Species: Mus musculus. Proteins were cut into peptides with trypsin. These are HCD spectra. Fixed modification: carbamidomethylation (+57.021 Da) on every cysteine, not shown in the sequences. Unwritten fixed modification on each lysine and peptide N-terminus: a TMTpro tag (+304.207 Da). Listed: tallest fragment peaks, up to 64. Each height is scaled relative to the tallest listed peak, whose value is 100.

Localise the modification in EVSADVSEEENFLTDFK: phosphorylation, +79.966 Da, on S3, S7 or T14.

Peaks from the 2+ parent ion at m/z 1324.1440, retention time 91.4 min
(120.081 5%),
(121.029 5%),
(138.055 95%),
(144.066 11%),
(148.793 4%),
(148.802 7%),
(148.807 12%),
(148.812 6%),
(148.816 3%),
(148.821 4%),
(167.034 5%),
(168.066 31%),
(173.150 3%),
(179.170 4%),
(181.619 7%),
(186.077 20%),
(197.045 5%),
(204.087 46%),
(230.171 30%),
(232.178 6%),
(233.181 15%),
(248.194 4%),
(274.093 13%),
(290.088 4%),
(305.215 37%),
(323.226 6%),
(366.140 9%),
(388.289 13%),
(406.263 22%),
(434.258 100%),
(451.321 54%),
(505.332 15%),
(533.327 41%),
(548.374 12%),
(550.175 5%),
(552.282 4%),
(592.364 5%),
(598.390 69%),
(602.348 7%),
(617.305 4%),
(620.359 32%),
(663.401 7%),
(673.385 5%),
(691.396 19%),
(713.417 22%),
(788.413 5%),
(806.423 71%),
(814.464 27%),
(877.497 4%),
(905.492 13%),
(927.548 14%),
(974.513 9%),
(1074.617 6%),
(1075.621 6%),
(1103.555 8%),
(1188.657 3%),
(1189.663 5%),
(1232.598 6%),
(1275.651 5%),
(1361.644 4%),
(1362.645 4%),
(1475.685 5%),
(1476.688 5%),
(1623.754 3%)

It is S7, and not S3, that fits b3 at 620.359, b4 at 691.396 and b5 at 806.423. When tested against y4 at 814.464, y5 at 927.548 and y6 at 1074.617, the placement at S7 holds and the placement at T14 does not. The site is S7: EVSADVS[+79.9663]EEENFLTDFK.

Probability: 0.99
Explained peaks: 451.321 (y1) | 598.390 (y2) | 713.417 (y3) | 814.464 (y4) | 927.548 (y5) | 1074.617 (y6) | 1188.657 (y7) | 434.258 (b1) | 533.327 (b2) | 620.359 (b3) | 691.396 (b4) | 806.423 (b5) | 905.492 (b6) | 602.348 (b3-H2O) | 673.385 (b4-H2O) | 788.413 (b5-H2O) | 974.513 (b7-H3PO4) | 1103.555 (b8-H3PO4) | 1232.598 (b9-H3PO4) | 1361.644 (b10-H3PO4) | 1475.685 (b11-H3PO4) | 406.263 (a1) | 505.332 (a2) | 592.364 (a3) | 663.401 (a4) | 877.497 (a6) | 120.081 (F immonium) | 305.215 (cleaved tag) | 1075.621 (y6 M+1) | 1362.645 (b10-H3PO4 M+1) | 1476.688 (b11-H3PO4 M+1)